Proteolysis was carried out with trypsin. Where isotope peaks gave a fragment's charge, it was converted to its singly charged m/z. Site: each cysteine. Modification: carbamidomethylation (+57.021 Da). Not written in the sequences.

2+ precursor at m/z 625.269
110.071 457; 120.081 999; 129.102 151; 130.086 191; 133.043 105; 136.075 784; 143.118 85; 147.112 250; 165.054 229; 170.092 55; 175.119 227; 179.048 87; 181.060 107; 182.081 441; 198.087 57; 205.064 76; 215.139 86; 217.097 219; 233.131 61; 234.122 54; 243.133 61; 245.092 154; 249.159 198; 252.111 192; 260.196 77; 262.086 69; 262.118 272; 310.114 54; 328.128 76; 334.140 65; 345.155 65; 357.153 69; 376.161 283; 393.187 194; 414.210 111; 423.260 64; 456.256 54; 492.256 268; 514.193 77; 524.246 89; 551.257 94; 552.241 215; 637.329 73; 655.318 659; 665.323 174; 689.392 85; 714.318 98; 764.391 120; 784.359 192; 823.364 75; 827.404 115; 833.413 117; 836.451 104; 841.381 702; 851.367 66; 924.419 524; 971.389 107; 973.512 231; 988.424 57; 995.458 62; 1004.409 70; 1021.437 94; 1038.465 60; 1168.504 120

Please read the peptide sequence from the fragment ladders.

For precursor m/z 625.269 and charge 2+: neutral mass 1248.523 Da.

y ladder as read from the C-terminus, with water plus a proton (19.018) as the base:
y1 175.119: +156.101 = R
y 393.187: +218.068 = a gap consistent with A + M(+15.99), or M + S
y 492.256: +99.069 = V
y 655.318: +163.062 = Y
y 784.359: +129.041 = E
y 841.381: +57.022 = G
y 988.424: +147.043 = M(+15.99)
Remainder from the last y ion to MH+: 261.11 = a gap consistent with F + N

What the steps support is <gap 261.11>M[Oxidation]GEYV<gap 218.068>R; they leave the rest open.

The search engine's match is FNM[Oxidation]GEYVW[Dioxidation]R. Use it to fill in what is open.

261.11 = FN (calculated 261.111)
218.068 = W[Dioxidation] (calculated 218.069)
Calculated mass 1248.523 Da; observed 1248.523 Da.

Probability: 0.90
Peaks accounted for:
  120.08 imm. F
  136.08 imm. Y
  175.12 y(1)
  205.06 int(M[Oxidation]G)
  234.12 a(2)
  245.09 b(2)-NH3
  262.09 int(NM[Oxidation])
  262.12 b(2)
  345.16 b(3)-CH4SO
  376.16 y(2)-NH3
  393.19 y(2)
  492.26 y(3)
  655.32 y(4)
  784.36 y(5)
  823.36 y(6)-H2O
  841.38 y(6)
  924.42 y(7)-CH4SO
  971.39 y(7)-NH3
  988.42 y(7)
  1038.47 y(8)-CH4SO